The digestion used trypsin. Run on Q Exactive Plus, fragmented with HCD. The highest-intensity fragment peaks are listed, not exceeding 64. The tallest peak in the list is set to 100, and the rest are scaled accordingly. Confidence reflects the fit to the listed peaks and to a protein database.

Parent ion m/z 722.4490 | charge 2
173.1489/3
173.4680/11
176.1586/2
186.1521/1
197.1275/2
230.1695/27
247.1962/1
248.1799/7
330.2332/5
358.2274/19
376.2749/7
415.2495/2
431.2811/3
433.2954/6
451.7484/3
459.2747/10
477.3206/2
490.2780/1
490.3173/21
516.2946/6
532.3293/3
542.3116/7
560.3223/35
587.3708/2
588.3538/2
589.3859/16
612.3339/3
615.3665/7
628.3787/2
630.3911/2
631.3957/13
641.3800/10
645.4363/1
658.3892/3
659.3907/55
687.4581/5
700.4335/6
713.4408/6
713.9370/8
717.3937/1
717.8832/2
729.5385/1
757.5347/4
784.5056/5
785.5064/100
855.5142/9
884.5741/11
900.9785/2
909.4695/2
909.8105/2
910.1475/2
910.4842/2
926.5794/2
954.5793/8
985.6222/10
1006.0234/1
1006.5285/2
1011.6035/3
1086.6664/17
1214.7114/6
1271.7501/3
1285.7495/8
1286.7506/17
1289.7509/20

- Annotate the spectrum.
  y6 785.51, b4 659.39, b3 560.32, cleaved tag 230.17, y3 490.32, b1 358.23, y9 1086.67, y4 589.39, a4 631.40, y7 884.57, y8 985.62, b4-H2O 641.38, b2 459.27, b6 855.51, prec-NH3^2 713.94, b7 954.58, y1 376.27, b3-H2O 542.31, y2 433.30, prec-H2O^2 713.44, a1 330.23, a2 431.28, a3 532.33, b8 1011.60, a7 926.58, internal-VP 197.13

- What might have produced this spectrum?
  (+229.16)-QTTVPVVGGK(+229.16) (confidence 99%)

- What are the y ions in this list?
  y1, y2, y3, y4, y6, y7, y8 and y9.

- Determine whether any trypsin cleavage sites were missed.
  The peptide contains none.

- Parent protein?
  proline--tRNA ligase (CTHT_0036140, G0S7A3, Chaetomium thermophilum), residues 23 to 32.

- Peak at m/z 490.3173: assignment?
  At m/z 490.3173 the ion is y3, which denotes the last 3 residues (GGK), charge 1+.